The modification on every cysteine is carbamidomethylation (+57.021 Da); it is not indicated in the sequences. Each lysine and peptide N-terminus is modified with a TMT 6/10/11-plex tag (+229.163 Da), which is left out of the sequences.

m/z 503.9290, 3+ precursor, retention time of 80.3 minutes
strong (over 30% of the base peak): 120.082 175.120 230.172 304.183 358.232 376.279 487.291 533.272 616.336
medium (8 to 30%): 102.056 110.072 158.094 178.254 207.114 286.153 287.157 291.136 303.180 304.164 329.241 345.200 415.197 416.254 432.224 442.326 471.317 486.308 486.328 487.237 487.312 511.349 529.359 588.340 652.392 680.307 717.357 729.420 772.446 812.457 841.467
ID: WAELTM[+15.9949]TQER (very high, 99%)
PTMs: oxidation on M6
Elemental formula: C62[13C]4H105N16[15N]O21S
Share of listed intensity explained: 51%
Backbone bonds with an ion: 9 of 9
Protein: Carbon monoxide dehydrogenase (Dhaf_3792, B8FRP8)
Protein positions: 163-172
Measured neutral mass: 1508.765 Da
What each peak is:
- 175.12: y1+
- 304.16: y2+
- 432.22: y3+
- 533.27: y4+
- 680.31: y5+
- 416.25: b1+
- 487.29: b2+
- 616.34: b3+
- 729.42: b4+
- 158.09: y1-NH3+
- 286.15: y2-H2O+
- 415.20: y3-NH3+
- 717.36: y6-CH4SO+
- 812.46: b5-H2O+
- 588.34: a3+
- 102.06: imm(E)
- 230.17: intact tag

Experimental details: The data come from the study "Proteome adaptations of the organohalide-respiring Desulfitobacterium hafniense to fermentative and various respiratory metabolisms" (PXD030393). Biological source: Desulfitobacterium hafniense DCB-2. Conditions of this sample: strain: DCB-2; material: cells; extract: OFF-Gel peptide fraction; fraction: 02. Proteolysis: trypsin. Instrument: Orbitrap Fusion Lumos (fragmentation by HCD).